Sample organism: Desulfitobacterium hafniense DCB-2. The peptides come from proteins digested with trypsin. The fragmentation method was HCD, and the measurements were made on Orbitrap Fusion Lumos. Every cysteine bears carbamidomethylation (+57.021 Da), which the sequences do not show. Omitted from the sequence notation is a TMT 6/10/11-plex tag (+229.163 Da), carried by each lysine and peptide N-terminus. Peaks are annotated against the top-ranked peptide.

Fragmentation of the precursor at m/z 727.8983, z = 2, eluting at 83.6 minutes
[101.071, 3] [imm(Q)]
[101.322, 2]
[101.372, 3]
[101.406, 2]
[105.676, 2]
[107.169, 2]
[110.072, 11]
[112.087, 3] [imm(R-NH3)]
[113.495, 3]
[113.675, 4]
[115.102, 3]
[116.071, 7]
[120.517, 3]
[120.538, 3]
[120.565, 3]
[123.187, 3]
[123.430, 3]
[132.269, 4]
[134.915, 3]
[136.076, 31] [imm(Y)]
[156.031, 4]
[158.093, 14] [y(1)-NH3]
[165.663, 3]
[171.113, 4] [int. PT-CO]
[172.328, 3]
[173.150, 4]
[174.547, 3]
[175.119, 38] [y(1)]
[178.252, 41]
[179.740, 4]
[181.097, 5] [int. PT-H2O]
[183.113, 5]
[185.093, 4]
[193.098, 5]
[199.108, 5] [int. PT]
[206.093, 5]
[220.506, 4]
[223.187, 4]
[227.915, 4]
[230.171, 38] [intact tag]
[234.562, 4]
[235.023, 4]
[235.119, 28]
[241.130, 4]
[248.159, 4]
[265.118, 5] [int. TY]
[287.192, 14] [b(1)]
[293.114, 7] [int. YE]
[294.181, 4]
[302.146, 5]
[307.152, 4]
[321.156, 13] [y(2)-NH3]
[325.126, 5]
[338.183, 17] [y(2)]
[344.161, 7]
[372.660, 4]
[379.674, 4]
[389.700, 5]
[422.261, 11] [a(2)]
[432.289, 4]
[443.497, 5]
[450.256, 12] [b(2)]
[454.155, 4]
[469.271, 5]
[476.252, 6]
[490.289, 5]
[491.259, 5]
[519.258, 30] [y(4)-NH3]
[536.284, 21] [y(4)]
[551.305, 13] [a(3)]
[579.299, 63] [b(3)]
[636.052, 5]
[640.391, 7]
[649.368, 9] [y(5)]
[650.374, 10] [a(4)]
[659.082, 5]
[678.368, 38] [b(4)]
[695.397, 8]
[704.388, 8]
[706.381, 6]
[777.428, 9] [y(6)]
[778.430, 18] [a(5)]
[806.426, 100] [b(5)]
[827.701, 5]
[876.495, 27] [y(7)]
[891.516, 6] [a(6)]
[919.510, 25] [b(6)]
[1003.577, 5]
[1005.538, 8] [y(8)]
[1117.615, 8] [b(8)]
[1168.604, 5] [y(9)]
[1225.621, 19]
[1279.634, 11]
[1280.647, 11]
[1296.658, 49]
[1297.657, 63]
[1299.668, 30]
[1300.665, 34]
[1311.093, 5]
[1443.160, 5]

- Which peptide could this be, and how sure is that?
  1. GYEVQIPTYR (prob. 99%)